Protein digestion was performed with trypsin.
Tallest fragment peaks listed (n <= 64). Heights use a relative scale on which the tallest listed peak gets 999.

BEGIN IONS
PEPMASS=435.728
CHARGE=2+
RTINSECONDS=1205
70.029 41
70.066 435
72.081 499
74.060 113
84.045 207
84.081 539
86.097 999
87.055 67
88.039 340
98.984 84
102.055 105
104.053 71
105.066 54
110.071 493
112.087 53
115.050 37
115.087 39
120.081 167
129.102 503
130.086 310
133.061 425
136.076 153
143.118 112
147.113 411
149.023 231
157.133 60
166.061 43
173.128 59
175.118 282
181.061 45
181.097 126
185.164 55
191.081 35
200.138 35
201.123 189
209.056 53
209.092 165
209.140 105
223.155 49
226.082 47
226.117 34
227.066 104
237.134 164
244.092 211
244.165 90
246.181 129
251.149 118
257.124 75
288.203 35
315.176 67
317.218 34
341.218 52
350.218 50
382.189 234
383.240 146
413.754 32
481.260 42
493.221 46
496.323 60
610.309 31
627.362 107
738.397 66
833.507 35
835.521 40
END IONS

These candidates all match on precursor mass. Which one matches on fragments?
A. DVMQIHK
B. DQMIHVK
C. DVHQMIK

The answer is B. Series b and y, matched ions: 1 for A, 6 for B and 1 for C.

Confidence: 0.99
Fragment ions: 147.113 y1; 246.181 y2; 383.240 y3; 496.323 y4; 627.362 y5; 244.092 b2; 129.102 y1-H2O; 130.086 y1-NH3; 738.397 y6-NH3; 226.082 b2-H2O; 227.066 b2-NH3; 88.039 a1; 209.140 internal HV-CO; 223.155 internal IH-CO; 237.134 internal HV; 251.149 internal IH; 350.218 internal IHV; 382.189 internal MIH; 481.260 internal MIHV; 72.081 immonium V; 84.045 immonium Q-NH3; 84.081 immonium K-NH3; 86.097 immonium L/I; 104.053 immonium M; 110.071 immonium H